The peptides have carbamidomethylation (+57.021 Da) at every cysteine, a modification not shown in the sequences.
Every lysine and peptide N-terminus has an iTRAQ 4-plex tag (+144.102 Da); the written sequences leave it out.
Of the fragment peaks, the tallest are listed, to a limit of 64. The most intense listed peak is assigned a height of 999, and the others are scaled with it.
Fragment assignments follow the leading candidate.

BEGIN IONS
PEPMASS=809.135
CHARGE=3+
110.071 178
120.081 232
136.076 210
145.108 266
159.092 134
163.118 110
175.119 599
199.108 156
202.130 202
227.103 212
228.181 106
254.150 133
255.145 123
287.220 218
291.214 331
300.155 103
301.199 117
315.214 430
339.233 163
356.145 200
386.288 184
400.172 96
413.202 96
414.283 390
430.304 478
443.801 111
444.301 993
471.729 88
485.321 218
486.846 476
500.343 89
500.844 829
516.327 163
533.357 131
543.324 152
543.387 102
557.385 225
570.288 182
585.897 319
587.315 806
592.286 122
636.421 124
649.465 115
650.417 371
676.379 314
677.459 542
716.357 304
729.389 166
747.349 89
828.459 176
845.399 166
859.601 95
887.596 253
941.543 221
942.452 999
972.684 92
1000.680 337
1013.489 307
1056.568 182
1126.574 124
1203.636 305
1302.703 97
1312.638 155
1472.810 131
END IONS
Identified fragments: y1+ +R = 175.119, y5+ = 587.315, y6+ +E = 716.357, y7+ +E = 845.399, y8+ +P = 942.452, y8++ = 471.729, y9+ +A = 1013.489, y10+ +L = 1126.574, y12+ +GE = 1312.638, b3+ +FLK = 677.459, b3++ = 339.233, b5+ +PL = 887.596, b5++ = 444.301, b6+ +L = 1000.680, b6++ = 500.844, b7++ +I = 557.385, b8++ +G = 585.897, b9++ +E = 650.417, y5-NH3+ = 570.288, a3+ = 649.465, a5+ = 859.601, a6+ = 972.684, int. PE-CO = 199.108, int. PE = 227.103, int. IGE = 300.155, int. PEE = 356.145, int. LK = 386.288, int. PSLD = 413.202, imm(F) = 120.081, intact tag = 145.108
Potential peptides:
1. FLKPLLIGELAPEEPSLDR (confidence 99%)
PTMs: only the fixed ones | Bonds covered: 12 of 18 | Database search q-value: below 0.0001 | From protein: Acyl-CoA 6-desaturase (Fads2, Q9Z0R9) | Location: 85-103 | Stretches of unproven order: F1-K3, P4-L5, P15-D18

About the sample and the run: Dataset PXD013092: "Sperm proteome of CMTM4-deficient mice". Taxonomy: Mus musculus. Conditions of this sample: material: sperm; itraq mix: Cmtm4 knockout and wild type. Enzyme: trypsin. Acquisition instrument: Q Exactive.